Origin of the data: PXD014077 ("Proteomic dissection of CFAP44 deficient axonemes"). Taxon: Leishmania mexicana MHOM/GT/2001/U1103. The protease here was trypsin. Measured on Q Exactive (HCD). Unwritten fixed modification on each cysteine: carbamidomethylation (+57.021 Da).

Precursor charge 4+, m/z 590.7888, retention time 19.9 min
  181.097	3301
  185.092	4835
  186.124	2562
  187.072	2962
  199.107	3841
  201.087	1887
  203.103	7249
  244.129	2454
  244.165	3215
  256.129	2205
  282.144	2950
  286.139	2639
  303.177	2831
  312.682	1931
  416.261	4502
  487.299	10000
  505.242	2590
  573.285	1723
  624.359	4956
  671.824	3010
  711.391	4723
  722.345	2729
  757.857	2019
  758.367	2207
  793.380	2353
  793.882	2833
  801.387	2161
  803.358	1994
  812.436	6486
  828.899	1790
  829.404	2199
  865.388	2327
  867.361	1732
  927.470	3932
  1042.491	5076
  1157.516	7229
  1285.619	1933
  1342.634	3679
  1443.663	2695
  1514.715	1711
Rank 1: TTPTTTTAAATGKDDDTSHALQR
How sure: confident
Modified residues: none | Molecular formula: C95H158N30O40 | Theoretical neutral mass: 2359.1252 Da | Intensity explained: 79% | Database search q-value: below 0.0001 | Protein: Uncharacterized protein (LMXM_22_1620, E9AVZ4) | Location: 1314-1336 | Taxon: Leishmania mexicana
Peak labels: y2 (303.177), y3 (416.261), y4 (487.299), y5 (624.359), y5(2+) (312.682), y6 (711.391), y7 (812.436), y8 (927.470), y9 (1042.491), y10 (1157.516), y11 (1285.619), y12 (1342.634), y12(2+) (671.824), y13(2+) (722.345), y14 (1514.715), y14(2+) (757.857), y15(2+) (793.380), y16(2+) (828.899), b2 (203.103), b2-18 (185.092), b3-18 (282.144), int(TP-18) (181.097), int(GK) (186.124), int(TP) (199.107), int(KD) (244.129), int(PTTTTA) (573.285), y15(2+) M+1 (793.882), y16(2+) M+1 (829.404)